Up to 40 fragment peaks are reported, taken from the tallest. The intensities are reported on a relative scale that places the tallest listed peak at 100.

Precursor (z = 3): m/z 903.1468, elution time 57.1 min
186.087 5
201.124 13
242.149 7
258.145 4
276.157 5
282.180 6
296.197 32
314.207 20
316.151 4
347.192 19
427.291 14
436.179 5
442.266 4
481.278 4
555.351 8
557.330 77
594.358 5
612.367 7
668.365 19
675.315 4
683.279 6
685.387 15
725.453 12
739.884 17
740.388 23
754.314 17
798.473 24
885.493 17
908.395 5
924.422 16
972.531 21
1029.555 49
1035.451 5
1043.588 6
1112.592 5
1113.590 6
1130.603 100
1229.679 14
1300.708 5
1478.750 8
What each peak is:
* 186.087 = int(QG)
* 201.124 = b2
* 242.149 = int(LQ)
* 258.145 = y2-H2O
* 276.157 = y2
* 282.180 = int(PLA)
* 296.197 = b3-H2O
* 314.207 = b3
* 347.192 = y3
* 427.291 = b4
* 436.179 = int(SYNA)
* 442.266 = y4-H2O
* 555.351 = b5
* 557.330 = y5
* 594.358 = b6-H2O
* 612.367 = b6
* 668.365 = y6-NH3
* 685.387 = y6
* 725.453 = b7
* 798.473 = y7
* 885.493 = y8
* 972.531 = y9
* 1029.555 = y10
* 1043.588 = b10
* 1112.592 = b11-H2O
* 1113.590 = b11-NH3
* 1130.603 = b11
* 1229.679 = y12
* 1300.708 = y13
* 1478.750 = b14
Assignment: ISILQGIGNFSYNAVTGSSIQPLAEK, secure
Modified residues: none; Error: -1.6 ppm; Intensity explained: 84%; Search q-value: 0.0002; Observed mass: 2706.419 Da; Order taken from the database: I1-S2, G8-F10, Y12-N13, V15-T16, P22-L23, E25-K26

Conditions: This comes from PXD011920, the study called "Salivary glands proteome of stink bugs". Comparative proteomics of salivary glands from two phytophagous stink bugs, the invasive brown marmorated stink bug and the native southern green stink bug, to characterise salivary proteins potentially involved in plant-insect interactions. Salivary glands were dissected from mature females of each species and analysed by LC-MS/MS. Sample details: material: salivary glands (mature females); extract: soluble protein, trypsin digest. The proteins had been digested by trypsin. These spectra were measured on Q Exactive Plus.